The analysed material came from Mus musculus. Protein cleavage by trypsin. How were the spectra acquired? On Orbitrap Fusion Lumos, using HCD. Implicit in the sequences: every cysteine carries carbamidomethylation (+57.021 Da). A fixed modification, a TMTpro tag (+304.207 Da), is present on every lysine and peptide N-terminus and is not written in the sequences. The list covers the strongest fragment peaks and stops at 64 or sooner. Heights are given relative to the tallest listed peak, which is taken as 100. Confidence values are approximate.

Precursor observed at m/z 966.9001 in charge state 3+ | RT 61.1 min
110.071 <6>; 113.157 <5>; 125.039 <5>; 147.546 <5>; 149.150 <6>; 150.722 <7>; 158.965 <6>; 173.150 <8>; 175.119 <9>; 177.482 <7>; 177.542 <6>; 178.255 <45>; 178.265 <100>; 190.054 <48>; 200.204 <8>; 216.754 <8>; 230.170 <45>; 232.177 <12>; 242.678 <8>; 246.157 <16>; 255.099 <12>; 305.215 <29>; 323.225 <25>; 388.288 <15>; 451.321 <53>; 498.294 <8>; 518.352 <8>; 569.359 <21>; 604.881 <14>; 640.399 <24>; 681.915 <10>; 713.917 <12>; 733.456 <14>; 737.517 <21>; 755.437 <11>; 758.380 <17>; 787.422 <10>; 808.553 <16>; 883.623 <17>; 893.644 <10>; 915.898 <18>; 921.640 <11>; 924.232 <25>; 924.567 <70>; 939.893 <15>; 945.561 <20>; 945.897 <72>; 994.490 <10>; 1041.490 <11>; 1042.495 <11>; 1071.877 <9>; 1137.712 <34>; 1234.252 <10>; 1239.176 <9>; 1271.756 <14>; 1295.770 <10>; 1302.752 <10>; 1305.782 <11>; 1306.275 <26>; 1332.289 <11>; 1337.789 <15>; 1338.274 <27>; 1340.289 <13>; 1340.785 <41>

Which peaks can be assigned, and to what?
451.321 (y1), 883.623 (y2), 737.517 (b1), 808.553 (b2), 921.640 (b3), 1137.712 (b5), 569.359 (b5^2), 604.881 (b6^2), 640.399 (b7^2), 713.917 (b8^2), 893.644 (a3), 945.561 (precursor-CH4SO^3), 305.215 (cleaved tag)

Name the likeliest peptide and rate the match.
KAITDAAM(ox)M(ox)AEELKK - 0.99

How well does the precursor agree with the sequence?
+2.5 ppm, based on a calculated m/z of 966.8977.

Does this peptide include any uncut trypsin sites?
Yes: after K1 and K14 (2 in all).

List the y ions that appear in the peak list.
y1 and y2.

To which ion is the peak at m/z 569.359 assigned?
Peak m/z 569.359 -> b5^2: the first 5 residues (KAITD), charge 2+.